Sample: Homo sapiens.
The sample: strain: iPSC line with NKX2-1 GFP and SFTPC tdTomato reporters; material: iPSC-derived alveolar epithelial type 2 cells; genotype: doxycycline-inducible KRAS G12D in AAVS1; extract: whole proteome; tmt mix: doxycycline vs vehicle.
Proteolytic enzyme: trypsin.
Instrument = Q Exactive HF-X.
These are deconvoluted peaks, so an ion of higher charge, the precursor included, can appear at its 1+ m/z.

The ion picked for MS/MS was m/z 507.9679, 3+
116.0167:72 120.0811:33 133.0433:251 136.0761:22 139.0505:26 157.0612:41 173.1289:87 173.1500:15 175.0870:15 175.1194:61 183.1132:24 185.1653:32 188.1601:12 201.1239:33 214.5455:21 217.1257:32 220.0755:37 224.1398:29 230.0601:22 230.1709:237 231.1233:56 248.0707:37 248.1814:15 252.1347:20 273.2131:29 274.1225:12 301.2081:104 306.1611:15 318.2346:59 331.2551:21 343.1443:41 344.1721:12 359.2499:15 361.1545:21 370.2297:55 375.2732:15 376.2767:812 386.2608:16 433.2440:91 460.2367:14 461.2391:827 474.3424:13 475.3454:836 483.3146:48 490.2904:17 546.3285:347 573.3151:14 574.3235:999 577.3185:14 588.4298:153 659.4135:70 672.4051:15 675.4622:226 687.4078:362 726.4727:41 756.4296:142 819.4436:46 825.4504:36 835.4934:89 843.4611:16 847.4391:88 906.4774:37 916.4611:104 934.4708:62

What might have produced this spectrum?
[+229.1629]-AC[+57.0215]LLC[+57.0215]SLVK[+229.1629] [99%]

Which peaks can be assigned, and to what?
| m/z | ion |
|---|---|
| 574.32 | b3 |
| 475.35 | y2 |
| 461.24 | b2 |
| 376.28 | y1 |
| 687.41 | b4 |
| 546.33 | a3 |
| 133.04 | immonium C(cam) |
| 230.17 | tag ion |
| 675.46 | y4 |
| 588.43 | y3 |
| 301.21 | b1 |
| 916.46 | b6-H2O |
| 433.24 | a2 |
| 835.49 | y5 |
| 847.44 | b5 |
| 173.13 | internal SL-CO |
| 659.41 | a4 |
| 934.47 | b6 |
| 819.44 | a5 |
| 343.14 | internal LC[+57.0215]S-H2O |
| 220.08 | internal C[+57.0215]S-CO |
| 248.07 | internal C[+57.0215]S |
| 906.48 | a6 |
| 201.12 | internal SL |
| 273.21 | a1 |
| 183.11 | internal SL-H2O |
| 230.06 | internal C[+57.0215]S-H2O |
| 361.15 | internal LC[+57.0215]S |
| 359.25 | y1-NH3 |
| 274.12 | internal C[+57.0215]L |

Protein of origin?
Transcription elongation factor SPT4 (SUPT4H1, P63272), residues 15 to 23.

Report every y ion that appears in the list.
y1, y2, y3, y4 and y5.

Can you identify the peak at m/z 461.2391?
The ion observed at m/z 461.2391 is b2. It represents the first 2 residues (AC), charge 1+.